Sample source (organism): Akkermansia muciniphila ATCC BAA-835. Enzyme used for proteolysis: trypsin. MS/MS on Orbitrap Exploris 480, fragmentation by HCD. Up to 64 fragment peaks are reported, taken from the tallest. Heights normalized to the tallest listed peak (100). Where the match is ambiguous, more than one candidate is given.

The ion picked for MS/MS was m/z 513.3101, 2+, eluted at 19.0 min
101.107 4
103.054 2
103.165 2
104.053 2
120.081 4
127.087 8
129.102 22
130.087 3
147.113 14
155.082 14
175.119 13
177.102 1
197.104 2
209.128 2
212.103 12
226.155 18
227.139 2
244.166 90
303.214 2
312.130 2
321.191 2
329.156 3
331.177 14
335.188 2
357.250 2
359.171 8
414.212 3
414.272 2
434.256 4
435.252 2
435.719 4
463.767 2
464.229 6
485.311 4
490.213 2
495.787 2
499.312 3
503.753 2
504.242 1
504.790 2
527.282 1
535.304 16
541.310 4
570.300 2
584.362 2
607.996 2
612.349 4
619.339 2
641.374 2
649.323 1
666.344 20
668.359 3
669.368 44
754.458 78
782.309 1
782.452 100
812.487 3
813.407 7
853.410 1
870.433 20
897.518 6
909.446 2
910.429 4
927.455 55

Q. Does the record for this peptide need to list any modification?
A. No modifications to list.

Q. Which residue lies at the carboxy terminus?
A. K, that is, lysine.

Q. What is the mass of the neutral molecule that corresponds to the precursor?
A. Result 1024.606 Da; calc: (m/z − 1.00728) × 2.

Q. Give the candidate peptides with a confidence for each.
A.
1) GRDLVAGLPK, 99%

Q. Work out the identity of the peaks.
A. imm(K) at 101.107 | y1-H2O at 129.102 | y1-NH3 at 130.087 | y1 at 147.113 | b2-NH3 at 197.104 | y2-H2O at 226.155 | y2-NH3 at 227.139 | y2 at 244.166 | b3-NH3 at 312.130 | b3 at 329.156 | b7^2 at 335.188 | y3 at 357.250 | y4 at 414.272 | y5 at 485.311 | b5 at 541.310 | b6 at 612.349 | a7 at 641.374 | b7 at 669.368 | a8 at 754.458 | b8 at 782.452 | y8 at 812.487

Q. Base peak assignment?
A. The ion b8 accounts for m/z 782.452: the first 8 residues (GRDLVAGL), charge 1+.

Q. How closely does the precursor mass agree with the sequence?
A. Taking 513.3087 as the calculated m/z, the error equals +2.6 ppm.

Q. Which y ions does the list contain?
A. y1, y2, y3, y4, y5 and y8.

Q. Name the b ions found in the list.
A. b3, b5, b6, b7 and b8.